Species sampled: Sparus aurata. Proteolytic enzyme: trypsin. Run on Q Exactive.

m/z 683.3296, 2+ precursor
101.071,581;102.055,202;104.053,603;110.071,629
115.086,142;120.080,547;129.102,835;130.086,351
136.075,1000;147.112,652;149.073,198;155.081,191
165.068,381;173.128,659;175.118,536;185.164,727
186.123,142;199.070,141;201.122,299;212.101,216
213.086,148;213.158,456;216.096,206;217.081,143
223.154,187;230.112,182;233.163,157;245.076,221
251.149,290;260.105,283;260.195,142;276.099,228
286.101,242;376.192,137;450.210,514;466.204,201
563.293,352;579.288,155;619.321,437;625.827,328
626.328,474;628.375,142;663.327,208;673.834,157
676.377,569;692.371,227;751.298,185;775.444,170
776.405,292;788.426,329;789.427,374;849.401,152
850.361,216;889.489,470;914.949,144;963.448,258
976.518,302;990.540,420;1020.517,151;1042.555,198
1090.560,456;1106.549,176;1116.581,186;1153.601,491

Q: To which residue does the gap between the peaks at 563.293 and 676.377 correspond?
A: The difference is 113.084, which corresponds to leucine or isoleucine (L/I), residue mass 113.084.

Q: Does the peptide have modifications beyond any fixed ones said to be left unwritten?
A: Yes. To report: oxidation on M1.

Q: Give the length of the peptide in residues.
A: Peptide length = 12 residues.

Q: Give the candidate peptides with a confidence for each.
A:
1. M[+15.9949]QNSNVLISGMR: 90%

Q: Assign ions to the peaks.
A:
101.071 → immonium Q
104.053 → immonium M
175.118 → y1
212.101 → b2-CH4SO
276.099 → b2
450.210 → y4
563.293 → y5
676.377 → y6
775.444 → y7
889.489 → y8
976.518 → y9
1090.560 → y10
Further peaks fit a co-eluting peptide: VLYTLLDSEGKK/2 at m/z 683.38, with y1 147.112, b2 213.158, y6 663.327, y7 776.405, y9 990.540, y10 1153.601